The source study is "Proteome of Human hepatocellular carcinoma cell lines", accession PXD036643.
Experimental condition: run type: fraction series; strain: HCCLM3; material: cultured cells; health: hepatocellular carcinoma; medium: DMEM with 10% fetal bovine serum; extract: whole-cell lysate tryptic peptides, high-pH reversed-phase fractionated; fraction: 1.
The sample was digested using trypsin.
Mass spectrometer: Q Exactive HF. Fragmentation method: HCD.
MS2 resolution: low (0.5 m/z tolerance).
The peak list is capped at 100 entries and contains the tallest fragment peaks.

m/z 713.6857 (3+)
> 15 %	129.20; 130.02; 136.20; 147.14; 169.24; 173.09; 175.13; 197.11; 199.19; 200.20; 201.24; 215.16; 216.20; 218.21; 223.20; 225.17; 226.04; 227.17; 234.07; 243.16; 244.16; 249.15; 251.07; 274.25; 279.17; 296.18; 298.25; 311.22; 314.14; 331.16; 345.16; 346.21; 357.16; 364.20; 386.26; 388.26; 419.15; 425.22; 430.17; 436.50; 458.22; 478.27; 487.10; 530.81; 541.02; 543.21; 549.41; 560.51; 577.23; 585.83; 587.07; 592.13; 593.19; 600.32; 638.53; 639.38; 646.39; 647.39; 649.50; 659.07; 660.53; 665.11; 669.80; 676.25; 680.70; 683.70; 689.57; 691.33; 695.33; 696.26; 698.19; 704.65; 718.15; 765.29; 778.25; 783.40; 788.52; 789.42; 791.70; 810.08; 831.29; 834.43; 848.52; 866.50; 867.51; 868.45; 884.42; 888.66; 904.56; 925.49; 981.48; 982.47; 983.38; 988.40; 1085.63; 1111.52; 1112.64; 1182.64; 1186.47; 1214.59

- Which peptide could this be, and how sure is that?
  {"LLHSC[+57.0215]SLNEC[+57.0215]HPVNFLAK": 0.99}

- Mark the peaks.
  y1-H2O = 129.20, y1 = 147.14, a2 = 199.19, y2 = 218.21, b2 = 227.17, y3 = 331.16, b3-H2O or y6++ = 346.21, b3 = 364.20, y4 = 478.27, y9++ = 543.21, y16+++ = 638.53, y11++ or b17+++ = 665.11, b11++ or y17+++ = 676.25, y6 = 691.33, y7 = 788.52, y7 iso1 = 789.42, y15++ = 888.66, b8 or y8 = 925.49, y9 = 1085.63, y10 or b10 = 1214.59

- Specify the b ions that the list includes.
  b2 and b3.

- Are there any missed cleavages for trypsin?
  The peptide contains none.